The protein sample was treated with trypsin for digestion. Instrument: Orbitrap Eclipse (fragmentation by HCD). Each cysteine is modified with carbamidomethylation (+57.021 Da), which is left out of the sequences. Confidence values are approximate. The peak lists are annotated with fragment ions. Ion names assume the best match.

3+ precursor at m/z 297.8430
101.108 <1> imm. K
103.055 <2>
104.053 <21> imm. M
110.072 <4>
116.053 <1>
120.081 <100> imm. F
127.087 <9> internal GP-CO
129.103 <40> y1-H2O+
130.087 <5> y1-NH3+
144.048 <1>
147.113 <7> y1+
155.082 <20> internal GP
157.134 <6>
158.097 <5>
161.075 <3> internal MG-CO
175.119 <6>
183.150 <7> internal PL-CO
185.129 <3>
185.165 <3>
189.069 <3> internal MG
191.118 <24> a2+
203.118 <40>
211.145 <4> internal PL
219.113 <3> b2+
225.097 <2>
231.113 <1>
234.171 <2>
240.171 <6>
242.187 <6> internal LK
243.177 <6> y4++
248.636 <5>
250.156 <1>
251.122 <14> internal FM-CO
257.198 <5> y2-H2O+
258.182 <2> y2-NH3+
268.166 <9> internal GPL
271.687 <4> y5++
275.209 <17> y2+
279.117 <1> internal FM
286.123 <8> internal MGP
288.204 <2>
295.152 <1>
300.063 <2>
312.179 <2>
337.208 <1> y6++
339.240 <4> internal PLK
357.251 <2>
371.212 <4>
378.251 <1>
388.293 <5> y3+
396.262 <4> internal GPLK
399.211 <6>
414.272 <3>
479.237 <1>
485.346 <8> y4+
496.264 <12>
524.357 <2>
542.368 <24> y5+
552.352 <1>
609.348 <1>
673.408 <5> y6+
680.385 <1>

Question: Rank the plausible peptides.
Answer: AFMGPLKK
Probability correct: 99%
Could also be: n/a
Likely interfering peptide: VLALPSHR/3 at m/z 298.18, with y1+ 175.119, y2+ 312.179, y3+ 399.211, y4+ 496.264, y5+ 609.348, y6+ 680.385